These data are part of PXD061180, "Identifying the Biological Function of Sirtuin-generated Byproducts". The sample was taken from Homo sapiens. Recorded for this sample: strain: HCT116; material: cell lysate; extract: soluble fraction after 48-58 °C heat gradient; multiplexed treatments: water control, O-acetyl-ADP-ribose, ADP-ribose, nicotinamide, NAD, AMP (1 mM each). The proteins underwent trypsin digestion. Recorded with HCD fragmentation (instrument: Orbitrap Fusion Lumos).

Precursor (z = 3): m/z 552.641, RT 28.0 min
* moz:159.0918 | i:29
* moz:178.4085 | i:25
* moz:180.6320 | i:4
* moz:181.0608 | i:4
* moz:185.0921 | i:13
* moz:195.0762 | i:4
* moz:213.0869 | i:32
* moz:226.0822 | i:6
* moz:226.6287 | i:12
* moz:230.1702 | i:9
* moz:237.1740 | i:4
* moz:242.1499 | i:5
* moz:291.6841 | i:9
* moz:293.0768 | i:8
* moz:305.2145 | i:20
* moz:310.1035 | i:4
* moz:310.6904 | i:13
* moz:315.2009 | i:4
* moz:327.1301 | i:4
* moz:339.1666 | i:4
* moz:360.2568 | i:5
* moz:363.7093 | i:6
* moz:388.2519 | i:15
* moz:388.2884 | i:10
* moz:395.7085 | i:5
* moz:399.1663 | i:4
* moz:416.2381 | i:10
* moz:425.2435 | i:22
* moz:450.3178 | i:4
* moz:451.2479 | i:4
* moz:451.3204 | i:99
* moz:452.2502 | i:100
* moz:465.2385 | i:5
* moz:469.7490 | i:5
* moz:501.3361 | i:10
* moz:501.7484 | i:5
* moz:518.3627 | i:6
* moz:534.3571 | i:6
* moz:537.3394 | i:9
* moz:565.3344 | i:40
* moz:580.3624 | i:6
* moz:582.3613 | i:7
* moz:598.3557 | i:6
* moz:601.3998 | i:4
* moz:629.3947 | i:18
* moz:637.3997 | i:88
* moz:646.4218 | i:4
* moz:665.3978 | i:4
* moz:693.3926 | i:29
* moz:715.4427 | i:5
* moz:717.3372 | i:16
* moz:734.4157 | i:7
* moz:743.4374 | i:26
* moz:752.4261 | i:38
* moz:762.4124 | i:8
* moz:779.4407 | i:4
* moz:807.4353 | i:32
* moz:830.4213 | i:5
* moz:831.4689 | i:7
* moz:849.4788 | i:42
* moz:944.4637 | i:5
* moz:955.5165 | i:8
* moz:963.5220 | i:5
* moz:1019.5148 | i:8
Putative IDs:
1. [+304.2071]-M[+15.9949]LQNPDWK[+304.2071]	99%
Mods: a TMTpro tag on the N-terminus, oxidation on M1 and a TMTpro tag on K8; Formula: C62[13C]14H120N14[15N]4O20S; Monoisotopic mass: 1654.8998 Da; Explained intensity: 75%; Cleavages seen: 7 of 7; Protein: Importin-5 (IPO5, O00410); Taxon: Homo sapiens; Neutral mass: 1654.901 Da; Peptide ends: one end was not made by the enzyme; Order taken from the database: none
Interpreted peaks: {"immonium W": 159.0918, "internal PD-CO": 185.0921, "internal PD": 213.0869, "internal LQ": 242.1499, "intact tag": 305.2145, "y2-NH3^2": 310.6904, "internal NPD": 327.1301, "internal PDW": 399.1663, "y4-H2O^2": 416.2381, "y4^2": 425.2435, "y1": 451.3204, "b1": 452.2502, "b2-CH4SO": 501.3361, "a2": 537.3394, "b2": 565.3344, "b3-CH4SO": 629.3947, "y2": 637.3997, "a3": 665.3978, "b3": 693.3926, "y3-H2O": 734.4157, "b4-CH4SO": 743.4374, "y3": 752.4261, "a4": 779.4407, "b4": 807.4353, "y4-H2O": 831.4689, "y4": 849.4788, "b6-CH4SO": 955.5165, "y5": 963.5220, "b6": 1019.5148}